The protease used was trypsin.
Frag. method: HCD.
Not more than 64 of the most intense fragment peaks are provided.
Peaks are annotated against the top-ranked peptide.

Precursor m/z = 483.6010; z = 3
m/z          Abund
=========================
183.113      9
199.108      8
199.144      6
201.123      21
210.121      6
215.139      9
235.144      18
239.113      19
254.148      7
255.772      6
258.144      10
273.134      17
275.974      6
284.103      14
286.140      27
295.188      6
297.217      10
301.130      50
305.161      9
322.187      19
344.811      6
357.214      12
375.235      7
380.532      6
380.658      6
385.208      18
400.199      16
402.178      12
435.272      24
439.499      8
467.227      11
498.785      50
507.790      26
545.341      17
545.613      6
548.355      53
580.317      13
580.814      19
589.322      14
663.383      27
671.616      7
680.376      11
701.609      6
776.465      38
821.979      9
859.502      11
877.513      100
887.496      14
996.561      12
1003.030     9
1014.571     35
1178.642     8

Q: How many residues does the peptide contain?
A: The peptide has 12 residues.

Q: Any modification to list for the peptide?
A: No, none to report.

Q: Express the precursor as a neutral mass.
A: With 1.00728 as the proton mass, (m/z − 1.00728) × 3 = 1447.781 Da.

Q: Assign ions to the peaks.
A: 183.113 [TV-18 internal], 201.123 [TV internal], 215.139 [TL internal], 239.113 [HT internal], 254.148 [b3-18], 273.134 [YH-28 internal], 301.130 [YH internal], 305.161 [y2-17], 322.187 [y2], 400.199 [VYH internal], 402.178 [YHT internal], 435.272 [y3], 467.227 [HTLD internal], 498.785 [y8-18^2+], 507.790 [y8^2+], 548.355 [y4], 580.317 [y9-18^2+], 580.814 [y9-17^2+], 589.322 [y9^2+], 663.383 [y5], 680.376 [y11-18^2+], 776.465 [y6], 859.502 [y7-18], 877.513 [y7], 996.561 [y8-18], 1014.571 [y8]

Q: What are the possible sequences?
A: ATVYHTLDLLFR
Certainty: 0.99

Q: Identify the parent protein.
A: Ferric uptake regulation protein (CT1455, Q8KCG6), residues 64 to 75.